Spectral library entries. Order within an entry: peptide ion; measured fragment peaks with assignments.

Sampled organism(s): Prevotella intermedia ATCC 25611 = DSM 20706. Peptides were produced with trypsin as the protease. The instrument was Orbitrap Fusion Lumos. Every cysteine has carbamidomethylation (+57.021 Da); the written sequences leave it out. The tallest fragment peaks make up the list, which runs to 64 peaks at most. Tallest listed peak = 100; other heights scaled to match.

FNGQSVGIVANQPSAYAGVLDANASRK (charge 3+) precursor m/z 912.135
120.080 73 imm(F)
129.102 15 y1-18
143.118 15 internal GI-28
171.113 14 internal GI
178.244 28
186.087 21 internal GQ
213.087 14
219.149 14
262.118 25 b2
270.181 15 internal VGI
300.130 16 internal NGQ
314.147 16 internal ANQ
319.140 28 b3
327.130 21
336.165 18
396.153 13
414.162 17
430.174 14 b4-17
467.188 17
485.201 22
611.771 12
612.269 15
625.258 15
646.365 35 y6
696.825 11
697.329 17
724.328 25
760.399 30 y15^2
795.366 30
815.421 15 y16-18^2
815.917 21 y16-17^2
837.401 13
874.473 32 y8
881.447 14 y17^2
908.449 31 y18-17^2
916.967 31 y18^2
966.499 17 y19^2
967.506 21
973.533 13 y9
974.961 14
1030.564 63 y10
1043.550 13
1048.524 13
1052.057 32
1055.517 22
1101.602 52 y11
1145.105 16
1154.579 17
1197.563 15
1222.663 21
1225.623 17
1262.595 12
1264.669 54 y12
1336.705 12
1392.661 14
1422.735 12 y14
1423.738 18 y14 M+1
1462.682 11
1463.667 12
1502.759 14 y15-17
1519.788 100 y15
1762.908 11
1795.494 13
1833.920 14
Confidence in the match: 99%

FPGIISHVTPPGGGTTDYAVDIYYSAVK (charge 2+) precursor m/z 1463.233
129.102 14 y1-18
136.076 17 imm(Y)
225.098 22 internal SH
268.166 16 internal PGI
302.149 16 b3
317.219 14 y3
324.166 33 internal SHV
338.183 16 internal ISH
343.927 13
381.250 15 internal PGII
387.239 28 a4
404.250 39 y4
415.235 28 b4
425.215 15 internal SHVT
485.305 13
500.324 20 a5
528.319 17 b5
567.314 29 y5
605.344 18 internal PGIISH
610.282 14
683.301 34
704.410 20
724.415 17 a7
730.375 30 y6
734.399 24 b7-18
738.396 20
752.408 54 b7
805.457 14
817.914 13 b17^2
823.481 33 a8
833.471 13 b8-18
843.462 28 y7
846.358 13
851.479 79 b8
885.464 15
899.451 18 b18^2
908.511 13
917.402 21
934.515 70 b9-18
952.526 100 b9
958.490 16 y8
968.482 12
987.478 28 y19^2
1016.466 25
1042.021 15 b21^2
1042.515 26 b21^2 M+1
1049.580 16 b10
1057.551 20 y9
1131.498 55
1155.534 16
1220.583 14
1291.654 21 y11
1407.650 15
1471.691 14
1472.713 14
1473.710 15
1488.729 13
1570.712 17
1780.841 18
1797.857 18
1868.934 14 b19
1876.901 21 y18
1955.928 14 y19-18
1973.954 64 y19
Confidence in the match: 99%

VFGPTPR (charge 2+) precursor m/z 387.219
70.065 14 imm(P)
72.080 57 imm(V)
84.080 12
86.096 17
97.985 6
110.071 10
112.086 7 imm(R-17)
120.080 95 imm(F)
121.223 7
126.741 7
129.102 14
141.367 6
146.436 5
147.112 7
155.081 7 internal GP
173.128 7
175.119 15 y1
178.243 13
219.149 50 a2
240.467 6
243.022 6
249.091 6
250.907 6
255.145 19 y2-17
272.172 13 y2
371.992 6
431.586 6
470.272 9 y4
483.267 7
527.294 100 y5
674.363 30 y6
Confidence in the match: 99%